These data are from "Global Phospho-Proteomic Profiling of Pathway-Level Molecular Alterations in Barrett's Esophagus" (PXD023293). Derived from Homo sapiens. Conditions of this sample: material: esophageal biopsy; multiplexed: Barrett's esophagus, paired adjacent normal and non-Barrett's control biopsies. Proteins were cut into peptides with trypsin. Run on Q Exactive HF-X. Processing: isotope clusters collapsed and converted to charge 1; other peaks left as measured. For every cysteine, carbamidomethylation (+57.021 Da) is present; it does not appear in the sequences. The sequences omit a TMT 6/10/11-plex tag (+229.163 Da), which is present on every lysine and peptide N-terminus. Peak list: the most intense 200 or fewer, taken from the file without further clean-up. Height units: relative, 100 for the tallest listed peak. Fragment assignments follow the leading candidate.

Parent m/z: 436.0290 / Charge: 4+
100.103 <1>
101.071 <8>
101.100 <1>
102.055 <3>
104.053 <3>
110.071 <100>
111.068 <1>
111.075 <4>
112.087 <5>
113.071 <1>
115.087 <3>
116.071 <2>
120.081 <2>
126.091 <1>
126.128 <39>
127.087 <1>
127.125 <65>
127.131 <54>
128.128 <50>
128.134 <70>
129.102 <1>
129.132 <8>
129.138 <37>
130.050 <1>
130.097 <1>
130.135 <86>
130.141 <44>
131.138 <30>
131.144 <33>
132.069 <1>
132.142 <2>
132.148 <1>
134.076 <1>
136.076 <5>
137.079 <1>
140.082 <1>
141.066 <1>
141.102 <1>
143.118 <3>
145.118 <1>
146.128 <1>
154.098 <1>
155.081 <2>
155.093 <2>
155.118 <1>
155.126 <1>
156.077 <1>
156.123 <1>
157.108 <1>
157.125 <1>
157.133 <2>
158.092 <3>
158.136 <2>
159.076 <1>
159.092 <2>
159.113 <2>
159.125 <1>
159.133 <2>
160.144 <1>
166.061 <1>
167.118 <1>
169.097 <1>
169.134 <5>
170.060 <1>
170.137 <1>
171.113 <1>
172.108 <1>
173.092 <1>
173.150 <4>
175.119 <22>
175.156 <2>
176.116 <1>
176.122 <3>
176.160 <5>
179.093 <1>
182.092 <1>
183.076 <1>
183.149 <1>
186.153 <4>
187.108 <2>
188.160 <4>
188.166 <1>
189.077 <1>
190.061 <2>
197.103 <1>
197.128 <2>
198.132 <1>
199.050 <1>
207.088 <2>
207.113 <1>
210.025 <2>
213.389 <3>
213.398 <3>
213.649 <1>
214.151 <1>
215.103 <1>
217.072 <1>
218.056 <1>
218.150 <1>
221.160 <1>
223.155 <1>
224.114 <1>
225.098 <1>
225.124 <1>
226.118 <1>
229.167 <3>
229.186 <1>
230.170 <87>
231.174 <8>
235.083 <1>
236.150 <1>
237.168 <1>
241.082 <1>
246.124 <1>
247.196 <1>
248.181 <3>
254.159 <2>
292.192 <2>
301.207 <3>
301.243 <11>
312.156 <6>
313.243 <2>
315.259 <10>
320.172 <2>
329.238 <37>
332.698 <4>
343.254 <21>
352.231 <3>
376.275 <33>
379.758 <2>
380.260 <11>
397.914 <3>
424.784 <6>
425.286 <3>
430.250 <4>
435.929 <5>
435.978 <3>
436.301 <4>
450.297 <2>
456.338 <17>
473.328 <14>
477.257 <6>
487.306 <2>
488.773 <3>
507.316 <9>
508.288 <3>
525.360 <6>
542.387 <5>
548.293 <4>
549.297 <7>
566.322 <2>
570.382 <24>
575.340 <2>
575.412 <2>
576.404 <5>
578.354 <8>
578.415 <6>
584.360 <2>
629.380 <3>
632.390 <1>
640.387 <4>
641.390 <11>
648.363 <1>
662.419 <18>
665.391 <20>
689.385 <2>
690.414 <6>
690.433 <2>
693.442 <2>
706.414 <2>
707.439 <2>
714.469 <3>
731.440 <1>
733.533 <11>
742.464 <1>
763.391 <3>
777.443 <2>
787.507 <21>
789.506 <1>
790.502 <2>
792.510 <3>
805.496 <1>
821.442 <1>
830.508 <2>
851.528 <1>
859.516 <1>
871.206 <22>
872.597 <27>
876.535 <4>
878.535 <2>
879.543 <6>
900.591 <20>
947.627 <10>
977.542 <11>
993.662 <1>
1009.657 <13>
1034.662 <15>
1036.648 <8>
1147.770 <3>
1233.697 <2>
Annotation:
- 376.275: y1 +K
- 733.533: y2 +K
- 424.784: y3++ +D
- 947.627: y4 +V
- 1034.662: y5 +S
- 343.254: b1 +I
- 456.338: b2 +L
- 570.382: b3 +N
- 707.439: b4 +H
- 690.414: b4-NH3
- 777.443: b5-NH3
- 315.259: a1
- 542.387: a3
- 110.071: immonium H
- 230.170: tag ion
- 126.128: tag reporter
- 127.125: tag reporter
- 127.131: tag reporter
- 128.128: tag reporter
- 128.134: tag reporter
- 129.132: tag reporter
- 129.138: tag reporter
- 130.135: tag reporter
- 130.141: tag reporter
- 131.138: tag reporter
- 131.144: tag reporter
- 111.075: immonium H isotope
- 132.142: tag reporter isotope
- 132.148: tag reporter isotope
- 231.174: tag ion isotope
- 425.286: y3++ isotope
Rank 1: ILNHSVDKK
Confidence: uncertain, 55%
Alternative assignments: IINHSVDKK - uncertain, 40%
These differ only by I and L, which have the same mass.
Precursor neutral mass: 1740.087 Da